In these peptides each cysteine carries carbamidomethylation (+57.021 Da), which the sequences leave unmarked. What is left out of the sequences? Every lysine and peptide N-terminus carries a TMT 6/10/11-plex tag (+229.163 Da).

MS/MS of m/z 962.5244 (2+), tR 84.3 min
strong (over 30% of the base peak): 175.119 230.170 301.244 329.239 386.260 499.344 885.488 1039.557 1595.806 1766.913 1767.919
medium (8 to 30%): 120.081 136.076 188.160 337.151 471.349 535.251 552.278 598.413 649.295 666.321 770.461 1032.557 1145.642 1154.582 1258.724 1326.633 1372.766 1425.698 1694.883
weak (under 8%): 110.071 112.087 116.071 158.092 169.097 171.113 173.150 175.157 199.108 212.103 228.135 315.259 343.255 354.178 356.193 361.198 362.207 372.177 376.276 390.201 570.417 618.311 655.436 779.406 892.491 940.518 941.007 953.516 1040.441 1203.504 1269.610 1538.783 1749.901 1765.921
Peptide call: VGLVGDDFIINP[+15.9949]TYR, probability 25% / other, probability 75%
Ions assigned:
ion	m/z
y1	175.119
y4	552.278
y5	666.321
y6	779.406
y7	892.491
y8	1039.557
y9	1154.582
y10	1269.610
y11	1326.633
y12	1425.698
y13	1538.783
y14	1595.806
b1	329.239
b2	386.260
b3	499.344
b4	598.413
b5	655.436
b6	770.461
b7	885.488
b8	1032.557
b9	1145.642
b10	1258.724
b11	1372.766
y1-NH3	158.092
y4-NH3	535.251
y5-NH3	649.295
a1	301.244
a3	471.349
a4	570.417
parent-H2O^2+	953.516
int. GL	171.113
int. IN	228.135
imm(R-NH3)	112.087
imm(F)	120.081
imm(Y)	136.076
cleaved tag	230.170

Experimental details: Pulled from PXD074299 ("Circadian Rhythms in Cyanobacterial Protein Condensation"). This sample is of Synechococcus elongatus PCC 7942 = FACHB-805 origin. Pellet and supernatant proteins chloroform-methanol extracted, trypsin digested, TMT labelled and fractionated; nano C18 Reprosil column, 180 min ACN gradient, Orbitrap Fusion Lumos DDA top20 HCD. Recorded for this sample: strain: PCC 7942; time: dawn; extract: soluble supernatant fraction. Proteolysis: trypsin. The instrument in this experiment was Orbitrap Fusion Lumos; ions were fragmented by HCD.